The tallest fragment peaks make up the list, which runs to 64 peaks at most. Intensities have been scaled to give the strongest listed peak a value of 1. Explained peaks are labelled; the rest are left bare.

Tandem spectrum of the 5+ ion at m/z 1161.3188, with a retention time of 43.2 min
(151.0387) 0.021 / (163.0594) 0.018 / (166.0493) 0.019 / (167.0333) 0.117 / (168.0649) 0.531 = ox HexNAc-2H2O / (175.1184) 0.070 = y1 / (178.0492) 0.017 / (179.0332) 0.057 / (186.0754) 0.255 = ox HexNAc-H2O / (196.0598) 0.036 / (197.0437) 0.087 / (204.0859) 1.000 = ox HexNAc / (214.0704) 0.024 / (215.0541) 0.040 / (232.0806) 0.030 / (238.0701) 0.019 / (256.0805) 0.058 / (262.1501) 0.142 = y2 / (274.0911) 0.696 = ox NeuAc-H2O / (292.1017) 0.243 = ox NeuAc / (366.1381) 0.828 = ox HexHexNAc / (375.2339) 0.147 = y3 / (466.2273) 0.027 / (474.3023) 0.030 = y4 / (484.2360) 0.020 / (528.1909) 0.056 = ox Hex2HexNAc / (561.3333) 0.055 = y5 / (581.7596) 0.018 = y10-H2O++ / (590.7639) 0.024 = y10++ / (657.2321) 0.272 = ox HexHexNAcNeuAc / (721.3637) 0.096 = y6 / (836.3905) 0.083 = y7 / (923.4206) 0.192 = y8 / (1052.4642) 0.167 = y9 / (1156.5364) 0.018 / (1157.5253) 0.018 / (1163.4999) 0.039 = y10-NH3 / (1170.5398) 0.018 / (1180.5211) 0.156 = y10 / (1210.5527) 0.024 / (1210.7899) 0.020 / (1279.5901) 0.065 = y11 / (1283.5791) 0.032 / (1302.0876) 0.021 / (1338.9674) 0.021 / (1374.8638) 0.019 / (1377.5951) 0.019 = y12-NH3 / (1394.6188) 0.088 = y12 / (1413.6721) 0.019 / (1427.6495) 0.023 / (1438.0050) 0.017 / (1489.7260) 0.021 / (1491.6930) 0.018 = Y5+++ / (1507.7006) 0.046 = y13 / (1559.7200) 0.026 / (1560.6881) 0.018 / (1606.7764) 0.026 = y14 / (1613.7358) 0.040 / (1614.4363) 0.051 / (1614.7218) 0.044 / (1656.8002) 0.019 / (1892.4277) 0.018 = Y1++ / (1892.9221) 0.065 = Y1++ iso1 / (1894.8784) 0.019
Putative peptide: IADAHLDRVENTTVYYLVLDVQESDC[Carbamidomethyl]SVLSR with an N-glycan of about 2222 Da, composition not settled - highly likely
Observed mass: 5801.558 Da

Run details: Sample details: material: plasma. Proteins were subjected to digestion with trypsin. How were the ions fragmented? By HCD.